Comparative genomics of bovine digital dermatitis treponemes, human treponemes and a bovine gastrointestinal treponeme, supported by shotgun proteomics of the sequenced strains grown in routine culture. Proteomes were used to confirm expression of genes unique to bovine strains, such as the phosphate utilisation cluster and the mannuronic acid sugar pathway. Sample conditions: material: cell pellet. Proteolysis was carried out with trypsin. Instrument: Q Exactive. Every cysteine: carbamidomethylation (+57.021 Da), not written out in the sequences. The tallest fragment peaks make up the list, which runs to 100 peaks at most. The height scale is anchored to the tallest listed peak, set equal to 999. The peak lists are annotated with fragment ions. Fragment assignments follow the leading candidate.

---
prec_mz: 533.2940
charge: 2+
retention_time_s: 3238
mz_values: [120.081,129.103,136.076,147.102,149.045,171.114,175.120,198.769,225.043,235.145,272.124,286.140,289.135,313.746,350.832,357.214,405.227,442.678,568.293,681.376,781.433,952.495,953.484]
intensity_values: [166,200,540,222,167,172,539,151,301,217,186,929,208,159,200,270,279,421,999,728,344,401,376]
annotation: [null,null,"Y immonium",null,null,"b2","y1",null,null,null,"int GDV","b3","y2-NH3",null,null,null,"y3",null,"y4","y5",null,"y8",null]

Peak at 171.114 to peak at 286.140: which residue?
Here the gap is 115.026, a match for aspartate (D) with its residue mass of 115.027.

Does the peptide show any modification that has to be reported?
None.

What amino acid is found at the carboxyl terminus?
Arginine, symbol R.

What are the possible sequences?
IGDVLYVMR
Reliability: confident

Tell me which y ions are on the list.
y1, y3, y4, y5 and y8.